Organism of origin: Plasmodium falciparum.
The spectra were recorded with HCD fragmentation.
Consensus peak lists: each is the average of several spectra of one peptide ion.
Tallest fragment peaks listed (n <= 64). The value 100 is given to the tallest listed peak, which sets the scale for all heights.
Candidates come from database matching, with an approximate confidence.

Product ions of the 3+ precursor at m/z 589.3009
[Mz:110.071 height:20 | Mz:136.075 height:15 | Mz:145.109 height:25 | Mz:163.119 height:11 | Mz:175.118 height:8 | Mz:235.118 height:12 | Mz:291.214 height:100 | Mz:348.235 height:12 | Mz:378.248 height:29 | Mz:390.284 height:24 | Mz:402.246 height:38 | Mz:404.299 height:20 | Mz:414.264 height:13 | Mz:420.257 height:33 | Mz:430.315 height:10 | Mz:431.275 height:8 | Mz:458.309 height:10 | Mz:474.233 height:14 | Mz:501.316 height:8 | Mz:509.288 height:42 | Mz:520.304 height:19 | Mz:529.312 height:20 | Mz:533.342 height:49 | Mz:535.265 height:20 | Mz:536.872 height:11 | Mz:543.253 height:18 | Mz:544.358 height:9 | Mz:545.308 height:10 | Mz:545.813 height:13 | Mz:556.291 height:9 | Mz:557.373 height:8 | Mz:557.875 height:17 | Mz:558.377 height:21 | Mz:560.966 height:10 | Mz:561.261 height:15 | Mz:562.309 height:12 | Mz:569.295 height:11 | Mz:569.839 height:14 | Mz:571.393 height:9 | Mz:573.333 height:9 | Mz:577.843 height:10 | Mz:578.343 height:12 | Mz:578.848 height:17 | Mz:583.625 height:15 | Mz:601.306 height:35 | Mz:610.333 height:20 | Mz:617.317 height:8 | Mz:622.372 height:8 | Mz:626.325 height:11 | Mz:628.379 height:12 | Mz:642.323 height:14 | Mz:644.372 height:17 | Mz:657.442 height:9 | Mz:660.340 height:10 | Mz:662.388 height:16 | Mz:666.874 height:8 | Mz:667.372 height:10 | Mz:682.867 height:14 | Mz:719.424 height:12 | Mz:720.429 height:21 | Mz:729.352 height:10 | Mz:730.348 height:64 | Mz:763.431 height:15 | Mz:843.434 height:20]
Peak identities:
  145.109 cleaved tag
  291.214 y1
  402.246 y2-H2O
  420.257 y2
  533.342 y3
  583.625 precursor-NH3³⁺
  601.306 b4
  644.372 y4-H2O
  662.388 y4
  730.348 b5
  763.431 y5
  843.434 b6
Best match: [iTRAQ4plex]-INNDEIC[Carbamidomethyl]TELEK[iTRAQ4plex] (very strong)
Modified residues: an iTRAQ 4-plex tag on the N-terminus, carbamidomethylation on C7 and an iTRAQ 4-plex tag on K12
Formula: C68[13C]6H124N18[15N]2O27S
Calculated monoisotopic mass: 1764.8808 Da
Intensity explained: 37%